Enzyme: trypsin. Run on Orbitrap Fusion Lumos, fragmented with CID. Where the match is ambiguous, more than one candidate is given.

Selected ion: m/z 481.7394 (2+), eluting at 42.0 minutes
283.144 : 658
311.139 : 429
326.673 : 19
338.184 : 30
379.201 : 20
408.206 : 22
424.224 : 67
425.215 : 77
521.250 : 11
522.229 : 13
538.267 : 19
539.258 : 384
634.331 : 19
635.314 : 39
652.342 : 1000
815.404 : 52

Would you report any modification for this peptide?
Modifications to report: none.

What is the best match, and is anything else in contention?
* FYINSYR (prob. 0.99)

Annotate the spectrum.
| m/z | ion |
|---|---|
| 652.342 | y5 |
| 283.144 | a2 |
| 311.139 | b2 |
| 539.258 | y4 |
| 425.215 | y3 |
| 424.224 | b3 |
| 815.404 | y6 |
| 635.314 | y5-NH3 |
| 338.184 | y2 |
| 408.206 | y6++ |
| 538.267 | b4 |
| 326.673 | y5++ |
| 634.331 | y5-H2O |
| 522.229 | y4-NH3 |
| 521.250 | y4-H2O |

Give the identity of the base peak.
m/z 652.342 represents y5, namely the last 5 residues (INSYR), charge 1+.

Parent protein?
Merozoite surface protein MSA180 (PF3D7_1014100, Q8IJQ4), residues 776 to 782.

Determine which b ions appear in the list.
b2, b3 and b4.